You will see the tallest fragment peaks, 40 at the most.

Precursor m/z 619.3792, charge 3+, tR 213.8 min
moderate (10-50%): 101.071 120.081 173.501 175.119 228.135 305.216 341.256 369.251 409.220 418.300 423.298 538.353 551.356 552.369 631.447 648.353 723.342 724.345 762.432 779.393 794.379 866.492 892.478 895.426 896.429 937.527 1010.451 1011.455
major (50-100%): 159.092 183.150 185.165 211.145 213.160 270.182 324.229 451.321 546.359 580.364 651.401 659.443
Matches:
1. VLGVPIIVQASQAEK[+304.2071] (99%)
Elemental formula: C78[13C]7H147N19[15N]2O24 | Calculated monoisotopic mass: 1855.1103 Da | Share of listed intensity explained: 47% | Bonds covered: 8 of 14 | Taxon: Mus musculus | Neutral mass: 1855.116 Da | Residues whose order the peaks leave open: V1-L2, P5-Q9, S11-Q12
Ions assigned:
101.071  immonium Q
185.165  a2
213.160  b2
270.182  b3
305.216  cleaved tag
324.229  int(PII)
341.256  a4
369.251  b4
423.298  int(VPII)
451.321  y1
551.356  int(PIIVQ)
580.364  y2
651.401  y3
762.432  y4-NH3
866.492  y5
937.527  y6

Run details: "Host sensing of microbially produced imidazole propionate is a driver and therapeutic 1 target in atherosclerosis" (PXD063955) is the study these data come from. Species sampled: Mus musculus. Proteins were subjected to digestion with trypsin. Acquisition: HCD on Orbitrap Fusion.